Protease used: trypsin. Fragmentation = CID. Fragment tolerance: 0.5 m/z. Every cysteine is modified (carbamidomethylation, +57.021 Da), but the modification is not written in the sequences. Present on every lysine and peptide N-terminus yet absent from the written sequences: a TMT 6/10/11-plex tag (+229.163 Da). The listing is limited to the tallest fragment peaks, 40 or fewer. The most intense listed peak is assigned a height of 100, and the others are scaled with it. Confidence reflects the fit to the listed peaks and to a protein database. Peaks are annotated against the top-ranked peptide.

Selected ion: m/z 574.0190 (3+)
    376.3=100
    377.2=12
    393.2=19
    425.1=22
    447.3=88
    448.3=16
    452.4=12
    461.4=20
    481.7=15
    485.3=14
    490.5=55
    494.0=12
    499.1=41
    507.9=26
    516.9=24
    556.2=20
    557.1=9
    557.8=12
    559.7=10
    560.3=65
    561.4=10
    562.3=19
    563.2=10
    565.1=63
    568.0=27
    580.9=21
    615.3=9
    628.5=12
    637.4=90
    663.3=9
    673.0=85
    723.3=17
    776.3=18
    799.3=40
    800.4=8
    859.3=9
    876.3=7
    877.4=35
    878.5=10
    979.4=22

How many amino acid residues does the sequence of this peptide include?
It has 11 residues.

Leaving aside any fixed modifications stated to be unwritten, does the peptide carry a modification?
No modification to report.

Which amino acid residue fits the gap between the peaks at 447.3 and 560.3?
The residue matching the gap of 113.0 is leucine or isoleucine (L/I), residue mass 113.1.

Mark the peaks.
y1 376.3
y2 447.3
y3 560.3
y4 723.3
y6++ 461.4
b5 799.3
b7++ 499.1
b8++ 580.9
b9++ 637.4
b10++ 673.0
y6-H2O++ 452.4
b7-H2O++ 490.5
b9-H2O++ 628.5
precursor-H2O+++ 568.0
y1 isotope 377.2
y2 isotope 448.3
y3 isotope 561.4
b5 isotope 800.4

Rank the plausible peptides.
LLQTNPTYLAK
Match confidence: confident, 99%

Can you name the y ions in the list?
y1, y2, y3, y4 and y6.